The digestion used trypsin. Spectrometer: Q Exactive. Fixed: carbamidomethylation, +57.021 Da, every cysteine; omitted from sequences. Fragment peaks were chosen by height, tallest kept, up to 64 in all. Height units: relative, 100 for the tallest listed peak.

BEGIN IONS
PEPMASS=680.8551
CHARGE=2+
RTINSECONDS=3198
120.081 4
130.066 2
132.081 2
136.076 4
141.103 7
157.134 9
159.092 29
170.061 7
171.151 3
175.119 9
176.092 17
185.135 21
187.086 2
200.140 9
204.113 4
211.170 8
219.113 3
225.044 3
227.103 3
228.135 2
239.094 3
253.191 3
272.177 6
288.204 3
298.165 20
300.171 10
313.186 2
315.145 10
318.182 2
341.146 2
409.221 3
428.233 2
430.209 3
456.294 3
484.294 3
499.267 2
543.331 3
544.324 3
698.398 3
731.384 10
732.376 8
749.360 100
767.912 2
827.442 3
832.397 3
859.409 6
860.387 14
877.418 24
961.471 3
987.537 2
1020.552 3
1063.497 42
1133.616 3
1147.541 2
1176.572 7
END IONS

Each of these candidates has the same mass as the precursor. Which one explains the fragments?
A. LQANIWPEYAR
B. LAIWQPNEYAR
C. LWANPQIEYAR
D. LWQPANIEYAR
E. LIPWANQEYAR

B, that is, LAIWQPNEYAR. b and y ions that find a matching peak: 3 for A, 6 for B, 3 for C, 4 for D and 2 for E.

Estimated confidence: confident
Explained peaks:
y1 175.119
y3 409.221
y6 749.360
y7 877.418
y8 1063.497
b4 484.294
y7-H2O 859.409
y7-NH3 860.387
y7-H2O^2 430.209
a2 157.134
int IW-CO 272.177
int IW 300.171
int WQ 315.145
int PNE 341.146
int IWQ 428.233
int AIWQ 499.267
immonium Y 136.076
immonium W 159.092